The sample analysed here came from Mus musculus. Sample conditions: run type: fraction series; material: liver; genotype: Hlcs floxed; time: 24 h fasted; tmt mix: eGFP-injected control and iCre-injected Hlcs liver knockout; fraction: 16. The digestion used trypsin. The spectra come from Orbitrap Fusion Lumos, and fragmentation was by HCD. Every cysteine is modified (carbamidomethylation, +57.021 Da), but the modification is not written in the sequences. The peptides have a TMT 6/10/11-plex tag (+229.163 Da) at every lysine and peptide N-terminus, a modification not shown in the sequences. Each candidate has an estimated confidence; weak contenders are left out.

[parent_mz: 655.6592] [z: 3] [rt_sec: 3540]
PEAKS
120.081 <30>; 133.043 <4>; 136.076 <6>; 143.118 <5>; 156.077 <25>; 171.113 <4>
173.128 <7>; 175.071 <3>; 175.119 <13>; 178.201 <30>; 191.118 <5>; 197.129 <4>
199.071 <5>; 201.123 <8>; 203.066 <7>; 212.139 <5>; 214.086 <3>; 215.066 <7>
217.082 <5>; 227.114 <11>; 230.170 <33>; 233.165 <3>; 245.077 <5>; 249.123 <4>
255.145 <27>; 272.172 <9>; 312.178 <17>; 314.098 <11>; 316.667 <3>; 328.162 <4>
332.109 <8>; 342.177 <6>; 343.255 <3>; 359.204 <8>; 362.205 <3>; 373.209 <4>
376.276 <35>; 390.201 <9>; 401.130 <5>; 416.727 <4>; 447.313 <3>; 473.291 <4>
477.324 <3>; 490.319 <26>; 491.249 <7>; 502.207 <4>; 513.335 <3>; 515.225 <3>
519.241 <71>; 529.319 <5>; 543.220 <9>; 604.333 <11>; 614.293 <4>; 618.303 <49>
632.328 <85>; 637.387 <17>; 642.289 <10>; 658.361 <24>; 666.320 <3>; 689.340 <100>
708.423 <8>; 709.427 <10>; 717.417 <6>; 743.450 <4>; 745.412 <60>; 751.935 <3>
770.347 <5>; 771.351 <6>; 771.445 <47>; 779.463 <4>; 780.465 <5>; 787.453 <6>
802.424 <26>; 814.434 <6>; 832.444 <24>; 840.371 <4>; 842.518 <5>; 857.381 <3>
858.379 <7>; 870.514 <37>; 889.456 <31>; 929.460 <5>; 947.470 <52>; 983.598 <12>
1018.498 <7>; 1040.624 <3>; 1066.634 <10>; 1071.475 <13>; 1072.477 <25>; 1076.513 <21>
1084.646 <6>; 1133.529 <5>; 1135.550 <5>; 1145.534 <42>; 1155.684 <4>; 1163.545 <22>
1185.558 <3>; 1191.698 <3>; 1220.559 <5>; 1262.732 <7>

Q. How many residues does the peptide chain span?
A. Length: 15 residues.

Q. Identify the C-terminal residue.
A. R = arginine.

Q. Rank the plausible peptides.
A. CELLSDESLAVCSPR - 0.99

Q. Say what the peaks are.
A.
133.043: C(cam) immonium
143.118: internal-AV-CO
171.113: internal-AV
173.128: internal-LS-CO
175.071: internal-SD-CO
175.119: y1
199.071: internal-ES-H2O
201.123: internal-LS
203.066: internal-SD
217.082: internal-ES
230.170: cleaved tag
245.077: internal-DE
255.145: y2-NH3
272.172: y2
314.098: internal-SDE-H2O
332.109: internal-SDE
342.177: y3-NH3
359.204: y3
362.205: a1
390.201: b1
491.249: a2
502.207: y4-NH3
519.241: b2
604.333: a3
618.303: y5
632.328: b3
689.340: y6
717.417: a4
745.412: b4
802.424: y7
814.434: b5-H2O
832.444: b5
889.456: y8
929.460: b6-H2O
947.470: b6
1018.498: y9
1076.513: b7
1133.529: y10
1135.550: a8
1145.534: b8-H2O
1163.545: b8
1220.559: y11

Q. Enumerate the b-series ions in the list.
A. b1, b2, b3, b4, b5, b6, b7 and b8.

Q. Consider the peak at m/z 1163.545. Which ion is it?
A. mz=1163.545; ion=b8; description=the first 8 residues (CELLSDES), charge 1+

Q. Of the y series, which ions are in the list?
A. y1, y2, y3, y5, y6, y7, y8, y9, y10 and y11.

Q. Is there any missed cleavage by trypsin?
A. None present.